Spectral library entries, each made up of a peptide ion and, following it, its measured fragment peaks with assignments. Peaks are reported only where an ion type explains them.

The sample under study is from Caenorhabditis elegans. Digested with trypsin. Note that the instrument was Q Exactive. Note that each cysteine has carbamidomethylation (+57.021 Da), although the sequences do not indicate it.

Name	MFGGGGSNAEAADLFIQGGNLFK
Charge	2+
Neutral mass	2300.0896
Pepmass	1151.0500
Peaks
  251.122;15.2 <a2>
  294.182;25.3 <y2>
  635.349;94.3 <y6>
  708.279;22.7 <b8>
  746.380;64.3 <y7-NH3>
  763.410;68.7 <y7>
  876.502;28.9 <y8>
  1023.558;69.7 <y9>
  1136.639;35.3 <y10>
  1251.671;98.3 <y11>
  1322.713;70.8 <y12>
  1393.751;100.0 <y13>
  1522.793;70.6 <y14>
  1593.807;33.8 <y15>
$$$$
P(correct): 0.99